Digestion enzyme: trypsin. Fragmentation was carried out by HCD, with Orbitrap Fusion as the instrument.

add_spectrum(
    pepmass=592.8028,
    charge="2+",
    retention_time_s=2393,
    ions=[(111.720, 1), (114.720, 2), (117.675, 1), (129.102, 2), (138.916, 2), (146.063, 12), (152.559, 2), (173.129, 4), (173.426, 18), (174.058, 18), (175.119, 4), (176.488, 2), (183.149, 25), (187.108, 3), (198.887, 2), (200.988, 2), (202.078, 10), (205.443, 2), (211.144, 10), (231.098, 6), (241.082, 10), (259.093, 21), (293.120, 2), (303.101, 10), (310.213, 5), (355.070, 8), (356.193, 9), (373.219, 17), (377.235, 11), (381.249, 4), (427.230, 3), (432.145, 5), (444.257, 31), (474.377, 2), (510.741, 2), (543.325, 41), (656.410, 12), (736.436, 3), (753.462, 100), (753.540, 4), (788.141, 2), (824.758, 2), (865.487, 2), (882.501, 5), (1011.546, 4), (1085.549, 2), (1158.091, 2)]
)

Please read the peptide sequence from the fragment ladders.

The 2+ precursor at m/z 592.8028 corresponds to a neutral mass of 1183.591 Da.

Here is the y series, read from the C-terminus and starting from water plus a proton (19.018):
y1 175.119: +156.101 = R
y3 373.219: +198.100 = a gap consistent with P + T
y4 444.257: +71.038 = A
y5 543.325: +99.068 = V
y6 656.410: +113.085 = L/I
y7 753.462: +97.052 = P
y8 882.501: +129.039 = E
y9 1011.546: +129.045 = E
The last y ion falls 173.05 short of MH+, which corresponds to M with the terminal +42.01

Reading the b ions from the N-terminus, with a proton (1.007) as the start:
b1 174.058: +173.051 = M with the terminal +42.01
b2 303.101: +129.043 = E
b3 432.145: +129.044 = E

These singly charged ions give only part of the sequence: (ac)-MEEPLVA(198.100 Da)R. L stands for leucine or isoleucine, which have the same mass.

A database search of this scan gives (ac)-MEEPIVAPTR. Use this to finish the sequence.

Gap 198.100 -> PT (198.100)
Its calculated mass is 1183.591 Da, and the precursor gives 1183.591.

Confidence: 99%
Matched peaks: 146.063 is a1, 174.058 is b1, 175.119 is y1, 183.149 is int. PI-CO, 211.144 is int. PI, 231.098 is int. EE-CO, 241.082 is int. EE-H2O, 259.093 is int. EE, 303.101 is b2, 310.213 is int. PIV, 356.193 is y3-NH3, 373.219 is y3, 377.235 is y7^2+, 381.249 is int. PIVA, 427.230 is y4-NH3, 432.145 is b3, 444.257 is y4, 543.325 is y5, 656.410 is y6, 736.436 is y7-NH3, 753.462 is y7, 882.501 is y8, 1011.546 is y9